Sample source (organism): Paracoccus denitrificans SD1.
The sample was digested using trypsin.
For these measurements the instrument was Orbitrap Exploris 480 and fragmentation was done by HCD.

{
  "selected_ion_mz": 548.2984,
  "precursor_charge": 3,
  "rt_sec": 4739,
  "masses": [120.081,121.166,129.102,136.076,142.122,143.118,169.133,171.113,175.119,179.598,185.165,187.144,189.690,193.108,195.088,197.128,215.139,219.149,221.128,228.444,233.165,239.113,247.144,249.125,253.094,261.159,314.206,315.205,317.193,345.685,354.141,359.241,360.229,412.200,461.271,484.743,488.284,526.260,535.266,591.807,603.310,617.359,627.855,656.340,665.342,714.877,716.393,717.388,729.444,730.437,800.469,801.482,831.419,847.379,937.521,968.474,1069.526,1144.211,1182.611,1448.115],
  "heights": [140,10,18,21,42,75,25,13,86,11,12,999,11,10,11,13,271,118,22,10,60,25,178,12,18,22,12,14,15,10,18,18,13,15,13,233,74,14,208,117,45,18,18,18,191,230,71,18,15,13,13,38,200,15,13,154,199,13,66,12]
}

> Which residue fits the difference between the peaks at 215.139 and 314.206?
Gap of 99.067 observed, consistent with residue mass 99.068 for valine (V).

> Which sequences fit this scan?
TIVFITHDLDEALR
Estimated probability: 99%

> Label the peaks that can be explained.
175.119 = y1, 359.241 = y3, 488.284 = y4, 603.310 = y5, 716.393 = y6, 831.419 = y7, 968.474 = y8, 484.743 = y8^2, 1069.526 = y9, 535.266 = y9^2, 1182.611 = y10, 591.807 = y10^2, 665.342 = y11^2, 714.877 = y12^2, 215.139 = b2, 314.206 = b3, 461.271 = b4, 526.260 = y9-18^2, 656.340 = y11-18^2, 197.128 = b2-18, 187.144 = a2, 219.149 = internal-VF-28, 233.165 = internal-FI-28, 239.113 = internal-TH, 247.144 = internal-VF, 253.094 = internal-HD, 261.159 = internal-FI, 354.141 = internal-THD, 360.229 = internal-IVF, 120.081 = imm F

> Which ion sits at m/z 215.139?
m/z 215.139 is identified as b2, representing the first 2 residues (TI), charge 1+.

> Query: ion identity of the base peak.
The signal at m/z 187.144 corresponds to a2, namely the first 2 residues (TI), charge 1+, minus CO.